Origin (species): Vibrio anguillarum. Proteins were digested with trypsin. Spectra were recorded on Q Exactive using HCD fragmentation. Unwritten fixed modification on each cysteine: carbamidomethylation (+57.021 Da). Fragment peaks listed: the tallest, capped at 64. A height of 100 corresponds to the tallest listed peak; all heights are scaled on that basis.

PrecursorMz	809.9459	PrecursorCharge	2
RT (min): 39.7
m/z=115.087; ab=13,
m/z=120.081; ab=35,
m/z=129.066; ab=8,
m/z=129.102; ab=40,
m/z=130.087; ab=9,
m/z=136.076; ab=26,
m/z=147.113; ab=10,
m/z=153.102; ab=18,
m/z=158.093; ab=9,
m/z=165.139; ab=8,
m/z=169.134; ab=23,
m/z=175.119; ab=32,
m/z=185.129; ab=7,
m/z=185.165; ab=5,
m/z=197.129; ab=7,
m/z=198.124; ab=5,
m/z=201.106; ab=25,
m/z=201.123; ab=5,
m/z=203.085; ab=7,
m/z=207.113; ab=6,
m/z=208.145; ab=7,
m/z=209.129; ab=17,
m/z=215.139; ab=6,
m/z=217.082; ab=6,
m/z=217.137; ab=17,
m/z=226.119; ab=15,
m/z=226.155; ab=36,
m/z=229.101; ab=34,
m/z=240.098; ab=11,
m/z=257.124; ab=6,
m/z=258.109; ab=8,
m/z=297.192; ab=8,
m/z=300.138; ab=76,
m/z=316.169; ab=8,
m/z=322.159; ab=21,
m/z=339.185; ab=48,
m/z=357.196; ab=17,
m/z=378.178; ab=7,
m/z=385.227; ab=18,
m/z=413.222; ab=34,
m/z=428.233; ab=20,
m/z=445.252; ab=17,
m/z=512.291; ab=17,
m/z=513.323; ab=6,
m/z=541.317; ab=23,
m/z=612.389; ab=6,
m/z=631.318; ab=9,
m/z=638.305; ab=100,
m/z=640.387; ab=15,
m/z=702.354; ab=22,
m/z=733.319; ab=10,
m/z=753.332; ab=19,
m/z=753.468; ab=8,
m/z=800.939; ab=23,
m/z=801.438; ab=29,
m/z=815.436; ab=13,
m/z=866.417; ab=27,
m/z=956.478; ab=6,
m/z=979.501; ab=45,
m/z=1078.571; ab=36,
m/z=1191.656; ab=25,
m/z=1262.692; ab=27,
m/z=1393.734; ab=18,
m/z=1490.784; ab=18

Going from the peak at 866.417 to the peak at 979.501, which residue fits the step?
Difference 113.084, in line with leucine or isoleucine (L/I) (residue mass 113.084).

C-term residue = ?
Arginine (R).

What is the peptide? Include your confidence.
  KPMALVILDGWGYR	99%

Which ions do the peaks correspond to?
imm Y	136.076
y1-NH3	158.093
y1	175.119
internal-AL	185.129
internal-PM-CO	201.106
internal-MA	203.085
b2-H2O	208.145
b2-NH3	209.129
b2	226.155
internal-PM	229.101
internal-PMA	300.138
internal-MAL	316.169
b3-H2O	339.185
b3	357.196
y3-NH3	378.178
internal-PMAL	413.222
b4	428.233
internal-PMALV	512.291
a5	513.323
b5	541.317
a6	612.389
y5	638.305
b6	640.387
y6	753.332
b7	753.468
precursor-H2O(2+)	800.939
precursor-NH3(2+)	801.438
y7	866.417
y8	979.501
y9	1078.571
y10	1191.656
y11	1262.692
y12	1393.734
y13	1490.784

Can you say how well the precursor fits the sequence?
The mass error is +4.4 ppm, as the calculated m/z is 809.9423.

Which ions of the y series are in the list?
y1, y5, y6, y7, y8, y9, y10, y11, y12 and y13.